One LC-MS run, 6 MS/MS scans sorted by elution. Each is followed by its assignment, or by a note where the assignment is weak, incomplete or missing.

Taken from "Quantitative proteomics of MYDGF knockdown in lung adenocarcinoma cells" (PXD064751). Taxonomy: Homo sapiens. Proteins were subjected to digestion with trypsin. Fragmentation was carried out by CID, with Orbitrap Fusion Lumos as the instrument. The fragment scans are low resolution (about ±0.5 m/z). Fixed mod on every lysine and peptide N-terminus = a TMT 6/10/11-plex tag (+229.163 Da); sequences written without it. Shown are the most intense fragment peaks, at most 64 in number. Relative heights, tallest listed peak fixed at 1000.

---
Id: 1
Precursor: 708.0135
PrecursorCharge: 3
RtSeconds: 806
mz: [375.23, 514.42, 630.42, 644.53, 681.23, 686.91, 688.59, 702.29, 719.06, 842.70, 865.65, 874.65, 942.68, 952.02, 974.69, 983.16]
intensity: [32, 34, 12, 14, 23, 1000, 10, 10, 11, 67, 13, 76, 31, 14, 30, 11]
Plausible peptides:
1. VGNGEQGRPYPM[Oxidation]TDAER	90%
Explained intensity: 12% | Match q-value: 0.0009 | Organism: Homo sapiens
Matched peaks: 874.65 is b14²⁺, 514.42 is b8²⁺, 375.23 is y3, 974.69 is b16²⁺

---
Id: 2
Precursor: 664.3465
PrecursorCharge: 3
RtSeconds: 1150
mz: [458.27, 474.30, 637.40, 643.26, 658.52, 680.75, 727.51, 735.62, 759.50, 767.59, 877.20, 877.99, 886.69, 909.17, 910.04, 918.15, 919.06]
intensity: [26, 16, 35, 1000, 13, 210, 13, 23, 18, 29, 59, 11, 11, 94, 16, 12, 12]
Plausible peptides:
1. IDGGITGNM[Oxidation]RQEAIDR	60%
2. other	40%
Matched peaks: 909.17 is b15²⁺, 767.59 is y14²⁺, 458.27 is b2

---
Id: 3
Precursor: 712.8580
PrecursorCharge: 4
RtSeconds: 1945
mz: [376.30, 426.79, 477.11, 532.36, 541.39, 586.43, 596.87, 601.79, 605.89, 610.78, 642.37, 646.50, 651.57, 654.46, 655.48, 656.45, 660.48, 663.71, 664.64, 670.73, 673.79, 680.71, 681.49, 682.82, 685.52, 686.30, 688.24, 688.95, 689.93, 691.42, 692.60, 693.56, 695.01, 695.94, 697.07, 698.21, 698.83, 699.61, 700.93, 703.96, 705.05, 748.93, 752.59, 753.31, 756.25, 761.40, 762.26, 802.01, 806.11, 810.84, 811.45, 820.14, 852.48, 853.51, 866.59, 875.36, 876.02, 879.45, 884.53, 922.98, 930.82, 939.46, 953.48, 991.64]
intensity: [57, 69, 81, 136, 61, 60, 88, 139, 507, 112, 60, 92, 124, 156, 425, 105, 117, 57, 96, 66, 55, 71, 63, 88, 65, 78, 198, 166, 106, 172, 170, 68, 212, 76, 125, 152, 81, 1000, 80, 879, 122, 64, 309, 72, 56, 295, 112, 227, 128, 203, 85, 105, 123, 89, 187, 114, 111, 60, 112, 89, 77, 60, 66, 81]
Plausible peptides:
1. M[Oxidation]QEAM[Oxidation]TQEVSDVFSDTTTPIK	90%
Explained intensity: 20% | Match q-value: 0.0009 | Organism: Homo sapiens
Matched peaks: 605.89 is b8²⁺, 655.48 is b9²⁺, 806.11 is b12²⁺, 852.48 is b5, 884.53 is y14²⁺, 820.14 is y13²⁺, 922.98 is b14²⁺, 698.83 is b10²⁺, 953.48 is b6, 879.45 is b13²⁺, 586.43 is y3, 376.30 is y1, 756.25 is b11²⁺

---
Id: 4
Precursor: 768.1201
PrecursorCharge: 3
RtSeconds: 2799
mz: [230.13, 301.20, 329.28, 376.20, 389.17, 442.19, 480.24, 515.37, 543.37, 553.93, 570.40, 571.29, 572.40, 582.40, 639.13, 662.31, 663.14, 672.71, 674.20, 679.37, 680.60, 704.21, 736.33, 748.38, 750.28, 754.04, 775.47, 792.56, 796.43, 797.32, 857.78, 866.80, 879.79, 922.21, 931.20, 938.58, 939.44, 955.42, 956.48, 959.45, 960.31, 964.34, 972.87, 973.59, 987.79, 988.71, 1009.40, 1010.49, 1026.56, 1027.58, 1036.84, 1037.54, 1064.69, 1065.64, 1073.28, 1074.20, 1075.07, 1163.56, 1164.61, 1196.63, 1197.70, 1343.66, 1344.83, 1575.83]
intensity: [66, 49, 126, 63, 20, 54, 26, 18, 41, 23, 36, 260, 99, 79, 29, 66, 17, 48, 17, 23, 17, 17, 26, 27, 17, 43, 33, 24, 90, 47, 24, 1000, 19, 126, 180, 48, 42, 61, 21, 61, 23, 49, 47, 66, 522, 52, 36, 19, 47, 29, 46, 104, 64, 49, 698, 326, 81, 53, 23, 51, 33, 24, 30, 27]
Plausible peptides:
1. VIEPQYFGLAYLFRK	99%
Explained intensity: 61% | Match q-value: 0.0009 | Organism: Homo sapiens
Matched peaks: 866.80 is y12²⁺, 987.79 is y14²⁺, 571.29 is b3, 931.20 is y13²⁺, 329.28 is b1, 922.21 is y13-H2O²⁺, 572.40 is b3 isotope, 796.43 is b5, 582.40 is b8²⁺, 662.31 is y3-NH3, 376.20 is y1, 959.45 is b6, 442.19 is b2, 1163.56 is b8, 1196.63 is y8, 301.20 is a1, 938.58 is y5-NH3, 797.32 is b5 isotope, 1026.56 is y6, 754.04 is y10²⁺, 543.37 is a3, 570.40 is y7²⁺, 1197.70 is y8 isotope, 775.47 is y4-NH3, 1027.58 is y6 isotope, 1343.66 is y9, 792.56 is y4, 679.37 is y3, 553.93 is b7²⁺, 960.31 is b6 isotope, 1164.61 is b8 isotope, 663.14 is y3-NH3 isotope

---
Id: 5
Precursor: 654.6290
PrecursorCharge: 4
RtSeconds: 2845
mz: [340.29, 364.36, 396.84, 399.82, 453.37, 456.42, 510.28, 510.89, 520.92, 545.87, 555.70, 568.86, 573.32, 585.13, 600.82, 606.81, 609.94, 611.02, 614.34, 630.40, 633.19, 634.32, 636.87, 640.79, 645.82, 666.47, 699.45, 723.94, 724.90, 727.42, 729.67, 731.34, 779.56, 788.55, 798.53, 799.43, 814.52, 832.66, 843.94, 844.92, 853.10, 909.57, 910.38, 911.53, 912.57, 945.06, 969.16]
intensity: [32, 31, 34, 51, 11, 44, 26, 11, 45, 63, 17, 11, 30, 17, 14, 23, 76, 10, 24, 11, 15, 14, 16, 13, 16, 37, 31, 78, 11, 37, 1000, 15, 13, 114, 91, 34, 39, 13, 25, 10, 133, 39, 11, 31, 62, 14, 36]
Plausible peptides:
1. EAALLALEEDIQANLIM[Oxidation]KR	99%
Explained intensity: 74% | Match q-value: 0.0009 | Organism: Homo sapiens
Matched peaks: 729.67 is y17³⁺, 853.10 is y12²⁺, 788.55 is y11²⁺, 798.53 is b6, 609.94 is y8²⁺, 545.87 is y7²⁺, 912.57 is b15²⁺, 909.57 is y13²⁺, 727.42 is b5, 666.47 is y9²⁺, 969.16 is b16²⁺, 799.43 is b6 isotope, 396.84 is y4²⁺, 340.29 is y3²⁺, 911.53 is b7, 510.28 is y6²⁺, 614.34 is b4

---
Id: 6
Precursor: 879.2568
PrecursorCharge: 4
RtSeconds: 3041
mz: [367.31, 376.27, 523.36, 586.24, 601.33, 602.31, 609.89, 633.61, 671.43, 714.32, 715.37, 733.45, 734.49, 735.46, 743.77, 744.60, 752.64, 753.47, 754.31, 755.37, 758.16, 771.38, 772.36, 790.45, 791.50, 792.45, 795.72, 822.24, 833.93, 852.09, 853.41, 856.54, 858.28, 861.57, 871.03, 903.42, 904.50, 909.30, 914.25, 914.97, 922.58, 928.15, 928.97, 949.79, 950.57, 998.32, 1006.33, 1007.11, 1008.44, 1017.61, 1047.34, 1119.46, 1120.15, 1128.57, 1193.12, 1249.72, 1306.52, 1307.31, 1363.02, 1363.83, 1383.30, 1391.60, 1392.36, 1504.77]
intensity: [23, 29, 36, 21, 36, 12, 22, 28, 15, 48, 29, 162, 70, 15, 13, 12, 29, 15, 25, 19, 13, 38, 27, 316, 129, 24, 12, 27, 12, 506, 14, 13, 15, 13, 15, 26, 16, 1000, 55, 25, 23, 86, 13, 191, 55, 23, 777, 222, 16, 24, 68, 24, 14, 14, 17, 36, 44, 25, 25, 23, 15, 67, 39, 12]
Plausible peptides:
1. LAPSRQDIFQEQLAAIPEFLNIGPLFK	99%
Explained intensity: 41% | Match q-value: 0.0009 | Organism: Homo sapiens
Matched peaks: 1006.33 is b16²⁺, 790.45 is y5, 949.79 is b15²⁺, 733.45 is y4, 791.50 is y5 isotope, 734.49 is y4 isotope, 914.25 is b14²⁺, 1306.52 is b21²⁺, 523.36 is y2, 376.27 is y1, 752.64 is y11²⁺, 903.42 is y6, 1363.02 is b22²⁺, 754.31 is b5, 1017.61 is y7, 367.31 is y4²⁺, 904.50 is y6 isotope